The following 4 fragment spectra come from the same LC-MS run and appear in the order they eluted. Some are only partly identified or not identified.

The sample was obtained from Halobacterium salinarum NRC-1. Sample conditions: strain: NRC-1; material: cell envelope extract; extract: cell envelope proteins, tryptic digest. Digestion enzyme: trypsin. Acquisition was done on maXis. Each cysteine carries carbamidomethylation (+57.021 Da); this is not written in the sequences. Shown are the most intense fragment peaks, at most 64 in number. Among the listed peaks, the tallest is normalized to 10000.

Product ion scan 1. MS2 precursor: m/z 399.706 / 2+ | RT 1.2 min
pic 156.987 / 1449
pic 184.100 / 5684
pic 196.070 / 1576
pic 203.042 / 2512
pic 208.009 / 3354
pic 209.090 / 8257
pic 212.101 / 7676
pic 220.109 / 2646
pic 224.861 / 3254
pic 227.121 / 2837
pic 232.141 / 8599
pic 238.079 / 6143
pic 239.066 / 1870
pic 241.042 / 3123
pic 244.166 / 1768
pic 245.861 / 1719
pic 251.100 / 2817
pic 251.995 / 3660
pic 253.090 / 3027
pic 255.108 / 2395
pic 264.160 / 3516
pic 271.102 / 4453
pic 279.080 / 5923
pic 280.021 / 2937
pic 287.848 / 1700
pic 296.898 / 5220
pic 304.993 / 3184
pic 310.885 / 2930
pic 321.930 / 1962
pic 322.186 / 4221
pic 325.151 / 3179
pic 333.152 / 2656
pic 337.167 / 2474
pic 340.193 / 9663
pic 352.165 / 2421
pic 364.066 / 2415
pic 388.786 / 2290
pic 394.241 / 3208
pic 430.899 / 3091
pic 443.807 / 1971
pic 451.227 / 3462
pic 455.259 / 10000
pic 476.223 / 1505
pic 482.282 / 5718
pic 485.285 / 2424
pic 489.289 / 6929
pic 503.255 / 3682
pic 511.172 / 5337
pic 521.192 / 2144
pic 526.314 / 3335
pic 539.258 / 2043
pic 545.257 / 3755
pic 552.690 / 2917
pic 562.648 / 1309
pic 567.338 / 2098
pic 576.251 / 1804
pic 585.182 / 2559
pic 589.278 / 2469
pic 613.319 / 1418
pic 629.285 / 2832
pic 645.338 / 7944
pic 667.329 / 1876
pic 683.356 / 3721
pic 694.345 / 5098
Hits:
1. NASAPNKP (prob. 65%)
Annotated peaks:
pic 156.987 / 1449 <unknown>
pic 184.100 / 5684 <unknown>
pic 196.070 / 1576 <unknown>
pic 203.042 / 2512 <unknown>
pic 208.009 / 3354 <unknown>
pic 209.090 / 8257 <unknown>
pic 212.101 / 7676 <unknown>
pic 220.109 / 2646 <unknown>
pic 224.861 / 3254 <unknown>
pic 227.121 / 2837 <unknown>
pic 232.141 / 8599 <unknown>
pic 238.079 / 6143 <unknown>
pic 239.066 / 1870 <unknown>
pic 241.042 / 3123 <unknown>
pic 244.166 / 1768 <y2>
pic 245.861 / 1719 <unknown>
pic 251.100 / 2817 <unknown>
pic 251.995 / 3660 <unknown>
pic 253.090 / 3027 <unknown>
pic 255.108 / 2395 <b3-H2O>
pic 264.160 / 3516 <unknown>
pic 271.102 / 4453 <unknown>
pic 279.080 / 5923 <unknown>
pic 280.021 / 2937 <unknown>
pic 287.848 / 1700 <unknown>
pic 296.898 / 5220 <unknown>
pic 304.993 / 3184 <unknown>
pic 310.885 / 2930 <unknown>
pic 321.930 / 1962 <unknown>
pic 322.186 / 4221 <unknown>
pic 325.151 / 3179 <unknown>
pic 333.152 / 2656 <unknown>
pic 337.167 / 2474 <unknown>
pic 340.193 / 9663 <unknown>
pic 352.165 / 2421 <unknown>
pic 364.066 / 2415 <unknown>
pic 388.786 / 2290 <unknown>
pic 394.241 / 3208 <unknown>
pic 430.899 / 3091 <unknown>
pic 443.807 / 1971 <unknown>
pic 451.227 / 3462 <unknown>
pic 455.259 / 10000 <y4>
pic 476.223 / 1505 <unknown>
pic 482.282 / 5718 <unknown>
pic 485.285 / 2424 <unknown>
pic 489.289 / 6929 <unknown>
pic 503.255 / 3682 <unknown>
pic 511.172 / 5337 <unknown>
pic 521.192 / 2144 <unknown>
pic 526.314 / 3335 <unknown>
pic 539.258 / 2043 <unknown>
pic 545.257 / 3755 <unknown>
pic 552.690 / 2917 <unknown>
pic 562.648 / 1309 <unknown>
pic 567.338 / 2098 <unknown>
pic 576.251 / 1804 <unknown>
pic 585.182 / 2559 <unknown>
pic 589.278 / 2469 <unknown>
pic 613.319 / 1418 <y6>
pic 629.285 / 2832 <unknown>
pic 645.338 / 7944 <unknown>
pic 667.329 / 1876 <y7-NH3>
pic 683.356 / 3721 <b7>
pic 694.345 / 5098 <unknown>

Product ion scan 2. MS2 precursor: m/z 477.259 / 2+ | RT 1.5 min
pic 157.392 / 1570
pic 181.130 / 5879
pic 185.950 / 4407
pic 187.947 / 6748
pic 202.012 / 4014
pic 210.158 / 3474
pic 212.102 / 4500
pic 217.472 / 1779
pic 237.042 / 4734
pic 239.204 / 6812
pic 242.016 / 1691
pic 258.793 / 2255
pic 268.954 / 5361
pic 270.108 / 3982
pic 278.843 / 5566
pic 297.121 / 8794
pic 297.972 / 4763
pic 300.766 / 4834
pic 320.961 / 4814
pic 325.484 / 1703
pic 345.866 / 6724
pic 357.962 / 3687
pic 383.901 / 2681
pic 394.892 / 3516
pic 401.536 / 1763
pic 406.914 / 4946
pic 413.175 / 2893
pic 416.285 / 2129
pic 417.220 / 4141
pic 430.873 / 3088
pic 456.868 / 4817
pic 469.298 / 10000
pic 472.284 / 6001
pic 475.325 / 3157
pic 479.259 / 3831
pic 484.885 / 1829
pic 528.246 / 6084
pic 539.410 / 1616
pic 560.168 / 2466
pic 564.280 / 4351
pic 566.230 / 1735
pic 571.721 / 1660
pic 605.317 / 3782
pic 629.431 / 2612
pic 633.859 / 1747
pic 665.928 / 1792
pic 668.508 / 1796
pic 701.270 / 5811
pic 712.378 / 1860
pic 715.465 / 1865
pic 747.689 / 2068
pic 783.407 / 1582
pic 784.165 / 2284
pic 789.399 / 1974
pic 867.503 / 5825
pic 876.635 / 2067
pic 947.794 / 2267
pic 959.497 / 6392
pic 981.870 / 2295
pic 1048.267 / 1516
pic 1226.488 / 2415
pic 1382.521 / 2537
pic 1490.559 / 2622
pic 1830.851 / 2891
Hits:
1. LGSSHPVTR (prob. 35%)
Annotated peaks:
pic 157.392 / 1570 <unknown>
pic 181.130 / 5879 <unknown>
pic 185.950 / 4407 <unknown>
pic 187.947 / 6748 <unknown>
pic 202.012 / 4014 <unknown>
pic 210.158 / 3474 <unknown>
pic 212.102 / 4500 <unknown>
pic 217.472 / 1779 <unknown>
pic 237.042 / 4734 <unknown>
pic 239.204 / 6812 <unknown>
pic 242.016 / 1691 <unknown>
pic 258.793 / 2255 <unknown>
pic 268.954 / 5361 <unknown>
pic 270.108 / 3982 <unknown>
pic 278.843 / 5566 <unknown>
pic 297.121 / 8794 <unknown>
pic 297.972 / 4763 <unknown>
pic 300.766 / 4834 <unknown>
pic 320.961 / 4814 <unknown>
pic 325.484 / 1703 <unknown>
pic 345.866 / 6724 <unknown>
pic 357.962 / 3687 <unknown>
pic 383.901 / 2681 <unknown>
pic 394.892 / 3516 <unknown>
pic 401.536 / 1763 <unknown>
pic 406.914 / 4946 <unknown>
pic 413.175 / 2893 <unknown>
pic 416.285 / 2129 <unknown>
pic 417.220 / 4141 <unknown>
pic 430.873 / 3088 <unknown>
pic 456.868 / 4817 <unknown>
pic 469.298 / 10000 <unknown>
pic 472.284 / 6001 <y4>
pic 475.325 / 3157 <unknown>
pic 479.259 / 3831 <unknown>
pic 484.885 / 1829 <unknown>
pic 528.246 / 6084 <unknown>
pic 539.410 / 1616 <unknown>
pic 560.168 / 2466 <unknown>
pic 564.280 / 4351 <unknown>
pic 566.230 / 1735 <unknown>
pic 571.721 / 1660 <unknown>
pic 605.317 / 3782 <unknown>
pic 629.431 / 2612 <unknown>
pic 633.859 / 1747 <unknown>
pic 665.928 / 1792 <unknown>
pic 668.508 / 1796 <unknown>
pic 701.270 / 5811 <unknown>
pic 712.378 / 1860 <unknown>
pic 715.465 / 1865 <unknown>
pic 747.689 / 2068 <unknown>
pic 783.407 / 1582 <y7>
pic 784.165 / 2284 <unknown>
pic 789.399 / 1974 <unknown>
pic 867.503 / 5825 <unknown>
pic 876.635 / 2067 <unknown>
pic 947.794 / 2267 <unknown>
pic 959.497 / 6392 <unknown>
pic 981.870 / 2295 <unknown>
pic 1048.267 / 1516 <unknown>
pic 1226.488 / 2415 <unknown>
pic 1382.521 / 2537 <unknown>
pic 1490.559 / 2622 <unknown>
pic 1830.851 / 2891 <unknown>

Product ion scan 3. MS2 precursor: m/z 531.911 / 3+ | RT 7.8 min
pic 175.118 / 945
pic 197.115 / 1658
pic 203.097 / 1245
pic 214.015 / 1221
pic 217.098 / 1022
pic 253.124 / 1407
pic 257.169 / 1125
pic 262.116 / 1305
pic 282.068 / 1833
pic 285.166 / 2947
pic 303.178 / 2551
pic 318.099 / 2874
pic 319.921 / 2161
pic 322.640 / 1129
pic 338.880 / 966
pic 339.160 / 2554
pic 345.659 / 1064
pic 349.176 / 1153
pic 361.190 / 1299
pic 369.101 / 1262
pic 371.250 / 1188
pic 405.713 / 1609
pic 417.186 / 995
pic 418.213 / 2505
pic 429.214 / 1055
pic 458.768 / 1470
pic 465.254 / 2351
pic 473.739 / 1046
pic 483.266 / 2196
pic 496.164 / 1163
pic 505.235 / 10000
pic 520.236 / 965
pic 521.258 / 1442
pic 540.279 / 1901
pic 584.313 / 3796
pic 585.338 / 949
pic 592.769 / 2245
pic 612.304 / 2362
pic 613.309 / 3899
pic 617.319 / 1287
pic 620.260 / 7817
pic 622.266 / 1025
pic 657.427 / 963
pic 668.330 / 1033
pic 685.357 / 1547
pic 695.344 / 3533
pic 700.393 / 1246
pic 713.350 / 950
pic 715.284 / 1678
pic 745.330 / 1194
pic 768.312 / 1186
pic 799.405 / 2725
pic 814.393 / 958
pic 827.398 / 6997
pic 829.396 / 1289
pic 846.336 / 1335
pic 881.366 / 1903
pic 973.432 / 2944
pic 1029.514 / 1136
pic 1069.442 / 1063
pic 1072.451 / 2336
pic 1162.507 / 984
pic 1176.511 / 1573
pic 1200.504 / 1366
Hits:
1. AGRPTETNFDSDAGR (prob. 99%)
Stretches of unproven order: A1-R3, P4-T5, A13-G14
Annotated peaks:
pic 175.118 / 945 <y1>
pic 197.115 / 1658 <unknown>
pic 203.097 / 1245 <unknown>
pic 214.015 / 1221 <unknown>
pic 217.098 / 1022 <unknown>
pic 253.124 / 1407 <y5^2+>
pic 257.169 / 1125 <a3>
pic 262.116 / 1305 <internal NF>
pic 282.068 / 1833 <unknown>
pic 285.166 / 2947 <b3>
pic 303.178 / 2551 <y3>
pic 318.099 / 2874 <unknown>
pic 319.921 / 2161 <unknown>
pic 322.640 / 1129 <unknown>
pic 338.880 / 966 <unknown>
pic 339.160 / 2554 <unknown>
pic 345.659 / 1064 <unknown>
pic 349.176 / 1153 <unknown>
pic 361.190 / 1299 <unknown>
pic 369.101 / 1262 <unknown>
pic 371.250 / 1188 <unknown>
pic 405.713 / 1609 <unknown>
pic 417.186 / 995 <unknown>
pic 418.213 / 2505 <unknown>
pic 429.214 / 1055 <unknown>
pic 458.768 / 1470 <unknown>
pic 465.254 / 2351 <b5-H2O>
pic 473.739 / 1046 <unknown>
pic 483.266 / 2196 <b5>
pic 496.164 / 1163 <unknown>
pic 505.235 / 10000 <y5>
pic 520.236 / 965 <unknown>
pic 521.258 / 1442 <unknown>
pic 540.279 / 1901 <unknown>
pic 584.313 / 3796 <a6>
pic 585.338 / 949 <unknown>
pic 592.769 / 2245 <unknown>
pic 612.304 / 2362 <b6>
pic 613.309 / 3899 <unknown>
pic 617.319 / 1287 <unknown>
pic 620.260 / 7817 <y6>
pic 622.266 / 1025 <unknown>
pic 657.427 / 963 <unknown>
pic 668.330 / 1033 <unknown>
pic 685.357 / 1547 <a7>
pic 695.344 / 3533 <b7-H2O>
pic 700.393 / 1246 <unknown>
pic 713.350 / 950 <b7>
pic 715.284 / 1678 <unknown>
pic 745.330 / 1194 <unknown>
pic 768.312 / 1186 <unknown>
pic 799.405 / 2725 <a8>
pic 814.393 / 958 <unknown>
pic 827.398 / 6997 <b8>
pic 829.396 / 1289 <unknown>
pic 846.336 / 1335 <unknown>
pic 881.366 / 1903 <y8>
pic 973.432 / 2944 <unknown>
pic 1029.514 / 1136 <unknown>
pic 1069.442 / 1063 <unknown>
pic 1072.451 / 2336 <b10-NH3>
pic 1162.507 / 984 <unknown>
pic 1176.511 / 1573 <b11>
pic 1200.504 / 1366 <unknown>

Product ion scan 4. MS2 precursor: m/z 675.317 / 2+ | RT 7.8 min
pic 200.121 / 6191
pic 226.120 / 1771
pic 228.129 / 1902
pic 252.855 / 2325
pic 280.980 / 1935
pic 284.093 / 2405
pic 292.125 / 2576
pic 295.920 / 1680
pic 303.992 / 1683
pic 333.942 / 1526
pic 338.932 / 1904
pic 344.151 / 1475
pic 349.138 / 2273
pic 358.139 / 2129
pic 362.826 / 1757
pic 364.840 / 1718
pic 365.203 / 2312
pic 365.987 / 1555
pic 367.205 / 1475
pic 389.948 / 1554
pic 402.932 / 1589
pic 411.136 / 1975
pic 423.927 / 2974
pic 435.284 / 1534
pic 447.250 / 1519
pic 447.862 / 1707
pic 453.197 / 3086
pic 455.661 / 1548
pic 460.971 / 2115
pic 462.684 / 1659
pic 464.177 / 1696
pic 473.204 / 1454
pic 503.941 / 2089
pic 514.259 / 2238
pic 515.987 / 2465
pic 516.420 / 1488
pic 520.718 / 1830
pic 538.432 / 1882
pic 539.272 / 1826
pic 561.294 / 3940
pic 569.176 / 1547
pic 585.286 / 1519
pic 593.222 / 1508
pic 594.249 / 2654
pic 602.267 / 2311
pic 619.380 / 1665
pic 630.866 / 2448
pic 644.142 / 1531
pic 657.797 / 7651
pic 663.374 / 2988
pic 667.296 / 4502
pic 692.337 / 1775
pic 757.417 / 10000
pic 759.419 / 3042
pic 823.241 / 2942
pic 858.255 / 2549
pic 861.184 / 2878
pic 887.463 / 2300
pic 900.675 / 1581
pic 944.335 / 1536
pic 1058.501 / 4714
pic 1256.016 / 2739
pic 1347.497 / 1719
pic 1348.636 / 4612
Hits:
1. YQGDEPVSAANAK (prob. 90%)
Stretches of unproven order: Y1-Q2, G3-D4, P6-V7, S8-K13
Annotated peaks:
pic 200.121 / 6191 <unknown>
pic 226.120 / 1771 <unknown>
pic 228.129 / 1902 <unknown>
pic 252.855 / 2325 <unknown>
pic 280.980 / 1935 <unknown>
pic 284.093 / 2405 <unknown>
pic 292.125 / 2576 <b2>
pic 295.920 / 1680 <unknown>
pic 303.992 / 1683 <unknown>
pic 333.942 / 1526 <unknown>
pic 338.932 / 1904 <unknown>
pic 344.151 / 1475 <unknown>
pic 349.138 / 2273 <unknown>
pic 358.139 / 2129 <unknown>
pic 362.826 / 1757 <unknown>
pic 364.840 / 1718 <unknown>
pic 365.203 / 2312 <unknown>
pic 365.987 / 1555 <unknown>
pic 367.205 / 1475 <unknown>
pic 389.948 / 1554 <unknown>
pic 402.932 / 1589 <unknown>
pic 411.136 / 1975 <unknown>
pic 423.927 / 2974 <unknown>
pic 435.284 / 1534 <unknown>
pic 447.250 / 1519 <unknown>
pic 447.862 / 1707 <unknown>
pic 453.197 / 3086 <unknown>
pic 455.661 / 1548 <unknown>
pic 460.971 / 2115 <unknown>
pic 462.684 / 1659 <unknown>
pic 464.177 / 1696 <b4>
pic 473.204 / 1454 <unknown>
pic 503.941 / 2089 <unknown>
pic 514.259 / 2238 <unknown>
pic 515.987 / 2465 <unknown>
pic 516.420 / 1488 <unknown>
pic 520.718 / 1830 <unknown>
pic 538.432 / 1882 <unknown>
pic 539.272 / 1826 <unknown>
pic 561.294 / 3940 <y6>
pic 569.176 / 1547 <unknown>
pic 585.286 / 1519 <y12-NH3^2+>
pic 593.222 / 1508 <b5>
pic 594.249 / 2654 <unknown>
pic 602.267 / 2311 <unknown>
pic 619.380 / 1665 <unknown>
pic 630.866 / 2448 <unknown>
pic 644.142 / 1531 <unknown>
pic 657.797 / 7651 <unknown>
pic 663.374 / 2988 <unknown>
pic 667.296 / 4502 <unknown>
pic 692.337 / 1775 <unknown>
pic 757.417 / 10000 <y8>
pic 759.419 / 3042 <unknown>
pic 823.241 / 2942 <unknown>
pic 858.255 / 2549 <unknown>
pic 861.184 / 2878 <unknown>
pic 887.463 / 2300 <unknown>
pic 900.675 / 1581 <unknown>
pic 944.335 / 1536 <unknown>
pic 1058.501 / 4714 <y11>
pic 1256.016 / 2739 <unknown>
pic 1347.497 / 1719 <unknown>
pic 1348.636 / 4612 <unknown>